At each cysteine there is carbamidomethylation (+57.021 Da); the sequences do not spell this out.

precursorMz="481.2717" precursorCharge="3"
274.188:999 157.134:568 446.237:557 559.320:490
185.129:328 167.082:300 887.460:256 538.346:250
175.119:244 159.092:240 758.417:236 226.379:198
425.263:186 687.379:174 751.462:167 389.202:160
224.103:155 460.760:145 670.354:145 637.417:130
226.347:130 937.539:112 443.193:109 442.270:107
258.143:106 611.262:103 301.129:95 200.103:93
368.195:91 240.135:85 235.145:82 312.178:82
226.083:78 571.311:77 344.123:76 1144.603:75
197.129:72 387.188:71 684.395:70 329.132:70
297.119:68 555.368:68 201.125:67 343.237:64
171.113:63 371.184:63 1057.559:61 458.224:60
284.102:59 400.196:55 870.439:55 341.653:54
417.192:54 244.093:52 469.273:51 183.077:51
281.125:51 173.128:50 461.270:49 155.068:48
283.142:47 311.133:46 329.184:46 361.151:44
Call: ALISGIEAQLGDVR
Match probability: 0.99
Modifications: none | Molecular formula: C62H108N18O21 | Share of listed intensity explained: 52% | Cleavages seen: 11 of 13 | Source protein: Keratin, type I cytoskeletal 19 (KRT19, P08727) | Measured neutral mass: 1440.793 Da | Specificity: one end was not made by the enzyme | Order not shown by the fragments: A1-L2, G11-D12
Explained peaks: 175.12 -> y1; 274.19 -> y2; 446.24 -> y4; 559.32 -> y5; 687.38 -> y6; 758.42 -> y7; 887.46 -> y8; 1057.56 -> y10; 1144.60 -> y11; 185.13 -> b2; 442.27 -> b5; 684.40 -> b7; 670.35 -> y6-17; 870.44 -> y8-17; 157.13 -> a2; 171.11 -> internal-GI; 173.13 -> internal-IS-28; 200.10 -> internal-AQ; 201.13 -> internal-IS; 387.19 -> internal-SGIE

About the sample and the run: Organism: Homo sapiens. Protein digestion was performed with trypsin. Acquired on Orbitrap Exploris 480 with HCD.